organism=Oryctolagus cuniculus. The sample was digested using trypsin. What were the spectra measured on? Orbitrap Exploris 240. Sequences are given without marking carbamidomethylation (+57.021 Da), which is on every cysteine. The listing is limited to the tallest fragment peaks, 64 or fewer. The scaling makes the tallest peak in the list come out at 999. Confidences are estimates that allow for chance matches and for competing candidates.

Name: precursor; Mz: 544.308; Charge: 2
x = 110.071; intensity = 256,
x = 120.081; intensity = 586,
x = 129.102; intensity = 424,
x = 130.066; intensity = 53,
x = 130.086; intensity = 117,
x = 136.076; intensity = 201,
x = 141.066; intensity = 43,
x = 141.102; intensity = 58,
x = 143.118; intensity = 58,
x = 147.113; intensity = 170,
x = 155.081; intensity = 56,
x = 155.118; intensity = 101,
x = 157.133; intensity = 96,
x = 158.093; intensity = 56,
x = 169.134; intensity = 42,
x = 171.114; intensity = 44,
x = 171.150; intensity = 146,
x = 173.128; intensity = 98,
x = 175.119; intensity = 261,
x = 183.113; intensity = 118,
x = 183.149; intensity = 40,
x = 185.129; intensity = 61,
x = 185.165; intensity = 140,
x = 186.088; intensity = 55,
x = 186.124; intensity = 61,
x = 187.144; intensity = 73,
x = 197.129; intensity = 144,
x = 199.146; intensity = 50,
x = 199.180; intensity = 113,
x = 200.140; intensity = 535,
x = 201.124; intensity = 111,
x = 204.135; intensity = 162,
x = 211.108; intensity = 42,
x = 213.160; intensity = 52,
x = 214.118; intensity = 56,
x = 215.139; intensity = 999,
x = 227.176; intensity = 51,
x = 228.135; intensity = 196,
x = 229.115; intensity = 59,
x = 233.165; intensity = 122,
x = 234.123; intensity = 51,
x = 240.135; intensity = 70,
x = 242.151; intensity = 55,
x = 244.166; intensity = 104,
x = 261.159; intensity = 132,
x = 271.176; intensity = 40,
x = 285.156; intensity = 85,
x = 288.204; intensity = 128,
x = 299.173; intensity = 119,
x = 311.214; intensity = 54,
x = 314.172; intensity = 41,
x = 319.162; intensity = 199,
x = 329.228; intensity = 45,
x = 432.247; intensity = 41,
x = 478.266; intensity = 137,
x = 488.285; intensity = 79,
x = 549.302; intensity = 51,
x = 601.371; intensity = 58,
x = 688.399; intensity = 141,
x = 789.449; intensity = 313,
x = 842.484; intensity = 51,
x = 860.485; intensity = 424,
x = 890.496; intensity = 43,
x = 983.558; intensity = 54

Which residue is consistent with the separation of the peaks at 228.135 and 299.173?
Difference 71.038, in line with alanine (A) (residue mass 71.037).

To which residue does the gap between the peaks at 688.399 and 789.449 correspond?
The match is threonine (T): gap 101.050, residue mass 101.048.

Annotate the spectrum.
175.12 y1 +R, 288.20 y2 +L, 488.29 y4 +AE, 601.37 y5 +L, 688.40 y6 +S, 789.45 y7 +T, 860.49 y8 +A, 228.14 b2 +NL, 299.17 b3 +A, 158.09 y1-NH3, 211.11 b2-NH3, 200.14 a2, 271.18 a3

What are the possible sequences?
1. NLATSLAELR, firm
Likely interfering peptide: VVDLLAPYAK/2 at m/z 544.82, with 147.11 y1, 199.15 b2, 314.17 b3, 478.27 y4, 549.30 y5, 890.50 y8